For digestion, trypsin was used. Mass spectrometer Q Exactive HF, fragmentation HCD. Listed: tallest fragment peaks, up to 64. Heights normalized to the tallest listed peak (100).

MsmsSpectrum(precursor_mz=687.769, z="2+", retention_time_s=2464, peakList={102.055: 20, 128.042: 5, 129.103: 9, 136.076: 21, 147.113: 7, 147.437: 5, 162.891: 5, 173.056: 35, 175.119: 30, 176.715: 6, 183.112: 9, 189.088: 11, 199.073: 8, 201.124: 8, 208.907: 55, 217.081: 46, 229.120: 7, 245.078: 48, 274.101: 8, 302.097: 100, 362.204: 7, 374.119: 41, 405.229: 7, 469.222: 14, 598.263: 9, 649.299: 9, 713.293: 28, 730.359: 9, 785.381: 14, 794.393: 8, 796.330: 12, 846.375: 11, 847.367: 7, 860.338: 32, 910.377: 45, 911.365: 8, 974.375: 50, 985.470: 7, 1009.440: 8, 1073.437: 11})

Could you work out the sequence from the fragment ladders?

The precursor appears at m/z 687.769 with charge 2+; its neutral mass is 1373.523 Da.

Reading the y ions from the C-terminus, with water plus a proton (19.018) as the start:
y1 175.119: +156.101 = R
y3 469.222: +294.103 = a gap that may be F + M(+15.99), or M + Y (this step gives no order)
y4 598.263: +129.041 = E
y5 713.293: +115.030 = D
y6 860.338: +147.045 = M(+15.99)
y7 974.375: +114.037 = N
y8 1073.437: +99.062 = V
Last y ion to whole peptide (MH+): 301.09 = a gap that may be D + W (this step gives no order)

Starting from a proton (1.007), the b series reads from the N-terminus:
b2 173.056: +172.049 = a gap that may be D + G (this step gives no order)
b3 302.097: +129.041 = E

These singly charged ions give only part of the sequence: [172.049 Da]EVNM(ox)DE[294.103 Da]R.

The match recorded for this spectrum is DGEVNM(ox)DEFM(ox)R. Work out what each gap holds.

172.049 = DG (calculated 172.048)
294.103 = FM(ox) (calculated 294.104)
Its calculated mass is 1373.523 Da, and the precursor gives 1373.523.

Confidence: confident
Peak assignments: 302.097 b(3)+, 974.375 y(7)+, 245.078 int. DE, 217.081 int. DE-CO, 910.377 y(7)-CH4SO+, 173.056 b(2)+, 860.338 y(6)+, 175.119 y(1)+, 713.293 y(5)+, 102.055 E immonium, 469.222 y(3)+, 796.330 y(6)-CH4SO+, 1073.437 y(8)+, 598.263 y(4)+, 649.299 y(5)-CH4SO+, 274.101 a(3)+, 201.124 int. EV-CO, 1009.440 y(8)-CH4SO+, 229.120 int. EV